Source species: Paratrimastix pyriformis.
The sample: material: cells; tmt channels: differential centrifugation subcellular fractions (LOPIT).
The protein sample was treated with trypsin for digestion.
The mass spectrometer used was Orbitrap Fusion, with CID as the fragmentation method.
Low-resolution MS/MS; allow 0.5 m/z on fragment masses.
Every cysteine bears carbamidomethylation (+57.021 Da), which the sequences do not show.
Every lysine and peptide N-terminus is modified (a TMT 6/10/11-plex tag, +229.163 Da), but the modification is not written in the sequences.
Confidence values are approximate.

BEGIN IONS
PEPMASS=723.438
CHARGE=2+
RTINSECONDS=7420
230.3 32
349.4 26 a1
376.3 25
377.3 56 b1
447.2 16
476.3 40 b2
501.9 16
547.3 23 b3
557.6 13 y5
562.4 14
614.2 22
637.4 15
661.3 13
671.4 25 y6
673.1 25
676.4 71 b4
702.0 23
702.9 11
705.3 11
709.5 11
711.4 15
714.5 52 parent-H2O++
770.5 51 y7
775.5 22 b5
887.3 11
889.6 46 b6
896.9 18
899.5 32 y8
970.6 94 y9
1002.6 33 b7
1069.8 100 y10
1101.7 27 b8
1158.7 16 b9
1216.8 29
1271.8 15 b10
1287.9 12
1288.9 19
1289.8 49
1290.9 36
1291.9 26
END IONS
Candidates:
1. FVAEVNLVGIR (prob. 0.99)
Modifications: only the fixed ones | Molecular formula: C64[13C]4H113N16[15N]O17 | Monoisotopic mass: 1444.8605 Da | Share of listed intensity explained: 62% | Cleavages seen: 10 of 10 | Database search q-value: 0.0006 | Protein match: Glycosyl hydrolase family 13 catalytic domain-containing protein (PAPYR_4232, A0ABQ8UQ42) | Residues: 238-248 | Residues whose order the peaks leave open: none